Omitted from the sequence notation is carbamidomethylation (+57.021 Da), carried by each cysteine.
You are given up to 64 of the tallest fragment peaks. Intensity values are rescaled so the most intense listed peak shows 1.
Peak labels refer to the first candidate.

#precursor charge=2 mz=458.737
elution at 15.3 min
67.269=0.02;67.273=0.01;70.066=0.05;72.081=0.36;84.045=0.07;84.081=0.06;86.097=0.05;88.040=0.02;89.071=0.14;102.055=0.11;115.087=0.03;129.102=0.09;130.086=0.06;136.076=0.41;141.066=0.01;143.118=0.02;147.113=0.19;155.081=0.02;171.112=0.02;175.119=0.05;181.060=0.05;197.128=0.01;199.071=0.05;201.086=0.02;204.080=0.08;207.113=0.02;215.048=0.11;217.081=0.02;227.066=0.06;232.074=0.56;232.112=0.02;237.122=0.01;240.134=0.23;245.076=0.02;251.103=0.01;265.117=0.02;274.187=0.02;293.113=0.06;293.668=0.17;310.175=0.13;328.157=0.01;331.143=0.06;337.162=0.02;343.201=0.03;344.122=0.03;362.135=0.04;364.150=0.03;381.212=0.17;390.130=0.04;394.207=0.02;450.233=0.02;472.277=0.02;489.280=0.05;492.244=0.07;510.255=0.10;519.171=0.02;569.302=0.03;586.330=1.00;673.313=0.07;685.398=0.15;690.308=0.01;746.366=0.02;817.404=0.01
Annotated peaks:
y1: 175.119
y2: 274.187
y5: 489.280
y6: 586.330
y6(2+): 293.668
y7: 685.398
y7(2+): 343.201
b2: 232.074
b3: 331.143
y6-NH3: 569.302
a2: 204.080
int. PG: 155.081
int. VP: 197.128
imm. P: 70.066
imm. V: 72.081
Likeliest peptide: ACVPGASVR
Assignment confidence: very strong, 99%
Intensity explained: 48%; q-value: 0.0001; From protein: Peptidase M24 domain-containing protein (NEZAVI_LOCUS12516, A0A9P0HM83); Position in protein: 37-45; Neutral mass: 915.459 Da

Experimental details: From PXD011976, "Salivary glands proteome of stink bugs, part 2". Derived from Nezara viridula. The digestion used trypsin. The instrument used was Q Exactive Plus.